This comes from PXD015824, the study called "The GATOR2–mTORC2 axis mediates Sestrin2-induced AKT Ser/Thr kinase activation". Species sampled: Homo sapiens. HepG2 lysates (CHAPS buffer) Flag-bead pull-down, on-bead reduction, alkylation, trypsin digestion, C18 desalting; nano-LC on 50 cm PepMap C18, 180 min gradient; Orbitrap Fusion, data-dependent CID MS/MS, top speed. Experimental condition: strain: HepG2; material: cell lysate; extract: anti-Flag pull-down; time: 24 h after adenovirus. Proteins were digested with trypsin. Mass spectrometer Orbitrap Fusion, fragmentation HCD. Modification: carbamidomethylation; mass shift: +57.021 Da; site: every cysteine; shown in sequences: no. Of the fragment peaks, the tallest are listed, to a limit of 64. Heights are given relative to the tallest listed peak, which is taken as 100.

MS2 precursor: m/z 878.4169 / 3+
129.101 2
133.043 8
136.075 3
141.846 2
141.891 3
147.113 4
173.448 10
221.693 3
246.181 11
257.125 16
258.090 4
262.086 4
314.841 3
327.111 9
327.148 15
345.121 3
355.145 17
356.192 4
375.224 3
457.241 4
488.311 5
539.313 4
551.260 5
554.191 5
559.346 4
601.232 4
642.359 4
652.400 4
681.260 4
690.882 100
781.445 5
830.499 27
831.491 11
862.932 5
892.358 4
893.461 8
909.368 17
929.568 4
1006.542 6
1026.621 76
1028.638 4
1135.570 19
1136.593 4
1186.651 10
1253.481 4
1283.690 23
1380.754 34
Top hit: GAQVTCYEPSCPPCPVGTLALEVK
Probability correct: 99%
Modified residues: only the fixed ones; Formula: C113H181N29O37S3; Monoisotopic mass: 2632.2335 Da; Precursor error: -1.8 ppm; Share of listed intensity explained: 70%; Bonds covered: 15 of 23; From protein: Extracellular matrix organizing protein FRAS1 (FRAS1, Q86XX4); Protein's organism: Homo sapiens; Order taken from the database: G1-Q3, C6-E8, P9-C11, G17-L19
Peaks accounted for:
* 147.113 = y(1)
* 246.181 = y(2)
* 375.224 = y(3)
* 488.311 = y(4)
* 559.346 = y(5)
* 830.499 = y(8)
* 929.568 = y(9)
* 1026.621 = y(10)
* 1186.651 = y(11)
* 642.359 = y(12)++
* 1380.754 = y(13)
* 690.882 = y(13)++
* 862.932 = y(16)++
* 257.125 = b(3)
* 356.192 = b(4)
* 457.241 = b(5)
* 129.101 = y(1)-H2O
* 892.358 = b(8)-NH3
* 258.090 = int CP
* 262.086 = int TC
* 327.111 = int PSC-H2O
* 345.121 = int PSC
* 355.145 = int CPP
* 554.191 = int TCYE
* 133.043 = Imm-C(cam)
* 136.075 = Imm-Y